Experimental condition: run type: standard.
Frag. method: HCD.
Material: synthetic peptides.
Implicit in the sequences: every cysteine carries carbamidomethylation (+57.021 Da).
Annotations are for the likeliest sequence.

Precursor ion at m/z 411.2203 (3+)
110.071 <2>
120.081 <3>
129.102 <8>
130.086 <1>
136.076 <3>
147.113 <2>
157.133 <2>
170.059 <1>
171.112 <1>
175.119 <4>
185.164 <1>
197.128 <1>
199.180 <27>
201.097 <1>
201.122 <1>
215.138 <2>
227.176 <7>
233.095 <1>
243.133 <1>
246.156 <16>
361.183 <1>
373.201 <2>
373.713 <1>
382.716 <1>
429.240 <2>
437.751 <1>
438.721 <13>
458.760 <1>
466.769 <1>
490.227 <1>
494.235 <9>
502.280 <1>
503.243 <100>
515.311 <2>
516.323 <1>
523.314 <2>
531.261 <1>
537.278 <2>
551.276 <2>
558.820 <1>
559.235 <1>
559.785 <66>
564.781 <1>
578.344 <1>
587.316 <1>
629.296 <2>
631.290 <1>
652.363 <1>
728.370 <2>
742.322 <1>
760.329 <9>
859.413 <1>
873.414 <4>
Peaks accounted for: 175.12 [y1]; 199.18 [a2]; 215.14 [int. LE-28]; 227.18 [b2]; 243.13 [int. LE]; 246.16 [y2]; 361.18 [y3]; 373.20 [y6^2]; 438.72 [y7^2]; 490.23 [y4]; 494.24 [y8-18^2]; 503.24 [y8^2]; 551.28 [y9-17^2]; 559.79 [y9^2]; 629.30 [y5-17]; 728.37 [y6-17]; 859.41 [y7-17]
Candidates, best first:
  LLEMVREDAR	99%
Theoretical neutral mass: 1230.6391 Da
Error: +0.0 ppm
Cleavages seen: 8 of 9
Order not fixed by the main ion series: V5-R6